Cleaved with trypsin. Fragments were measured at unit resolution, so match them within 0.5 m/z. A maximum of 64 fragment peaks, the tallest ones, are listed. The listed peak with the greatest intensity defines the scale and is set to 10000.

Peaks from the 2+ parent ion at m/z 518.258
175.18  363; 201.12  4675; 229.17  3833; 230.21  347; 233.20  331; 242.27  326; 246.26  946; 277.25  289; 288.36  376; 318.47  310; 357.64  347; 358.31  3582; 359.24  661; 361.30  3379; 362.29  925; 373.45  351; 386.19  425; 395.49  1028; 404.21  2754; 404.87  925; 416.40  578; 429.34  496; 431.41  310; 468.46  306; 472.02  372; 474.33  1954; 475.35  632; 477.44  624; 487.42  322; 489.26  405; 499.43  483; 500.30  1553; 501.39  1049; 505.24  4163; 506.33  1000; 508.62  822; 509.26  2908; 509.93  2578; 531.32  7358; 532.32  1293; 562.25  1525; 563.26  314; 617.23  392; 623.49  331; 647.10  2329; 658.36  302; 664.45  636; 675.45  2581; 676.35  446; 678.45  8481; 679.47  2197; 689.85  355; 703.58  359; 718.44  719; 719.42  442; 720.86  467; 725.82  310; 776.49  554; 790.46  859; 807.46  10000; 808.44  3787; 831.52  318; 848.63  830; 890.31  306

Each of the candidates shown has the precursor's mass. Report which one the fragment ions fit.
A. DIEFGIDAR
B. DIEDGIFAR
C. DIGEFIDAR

Choice A (DIEFGIDAR). Compare the matched b and y ions: 14 for A, 10 for B and 10 for C.

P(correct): 99%
Peak labels:
m/z 175.18: y1
m/z 201.12: a2
m/z 229.17: b2
m/z 246.26: y2
m/z 358.31: b3
m/z 359.24: b3 13C
m/z 361.30: y3
m/z 362.29: y3 13C
m/z 395.49: y7-H2O(2+)
m/z 404.21: y7(2+)
m/z 474.33: y4
m/z 475.35: y4 13C
m/z 505.24: b4
m/z 506.33: b4 13C
m/z 509.26: precursor-H2O(2+)
m/z 531.32: y5
m/z 532.32: y5 13C
m/z 562.25: b5
m/z 563.26: b5 13C
m/z 675.45: b6
m/z 676.35: b6 13C
m/z 678.45: y6
m/z 679.47: y6 13C
m/z 790.46: b7
m/z 807.46: y7
m/z 808.44: y7 13C